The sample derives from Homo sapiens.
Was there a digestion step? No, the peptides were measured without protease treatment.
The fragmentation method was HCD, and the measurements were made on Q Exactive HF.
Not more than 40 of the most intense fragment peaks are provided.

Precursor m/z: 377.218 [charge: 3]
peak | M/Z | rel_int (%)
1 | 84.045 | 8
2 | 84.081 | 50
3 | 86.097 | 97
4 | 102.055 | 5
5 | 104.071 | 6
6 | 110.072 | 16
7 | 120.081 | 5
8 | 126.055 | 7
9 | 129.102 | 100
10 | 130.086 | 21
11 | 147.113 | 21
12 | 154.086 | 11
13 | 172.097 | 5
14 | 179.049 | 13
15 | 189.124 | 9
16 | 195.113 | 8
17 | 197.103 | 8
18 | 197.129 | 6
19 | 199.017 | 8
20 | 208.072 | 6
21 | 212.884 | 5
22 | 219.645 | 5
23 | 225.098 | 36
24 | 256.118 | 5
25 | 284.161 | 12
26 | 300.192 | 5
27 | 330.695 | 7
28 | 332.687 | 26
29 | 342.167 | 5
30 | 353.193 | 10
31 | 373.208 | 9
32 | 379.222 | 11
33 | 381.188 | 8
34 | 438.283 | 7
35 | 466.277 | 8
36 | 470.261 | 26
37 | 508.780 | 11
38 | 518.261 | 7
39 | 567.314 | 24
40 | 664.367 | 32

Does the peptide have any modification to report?
No, nothing to report.

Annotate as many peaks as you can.
129.102 -> y1-18, 86.097 -> imm(L/I), 84.081 -> imm(K-17), 225.098 -> internal SH, 664.367 -> y6, 332.687 -> y6^2, 470.261 -> y4, 567.314 -> y5, 130.086 -> y1-17, 147.113 -> y1, 110.072 -> imm(H), 284.161 -> y5^2, 379.222 -> b7^2, 508.780 -> y9^2, 353.193 -> internal KSH, 373.208 -> y3, 195.113 -> internal PP, 197.103 -> internal SH-28, 84.045 -> imm(E-18), 466.277 -> b4, 330.695 -> b6^2, 438.283 -> a4, 518.261 -> internal PPPPE, 102.055 -> imm(E)

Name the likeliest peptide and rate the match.
LKSHPPPPEK
Confidence: 99%

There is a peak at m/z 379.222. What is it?
Ion b7^2 is the peak at m/z 379.222: the first 7 residues (LKSHPPP), charge 2+.

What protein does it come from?
Negative regulator of P-body association (NBDY, A0A0U1RRE5), residues 59 to 68.

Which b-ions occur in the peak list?
b4, b6 and b7.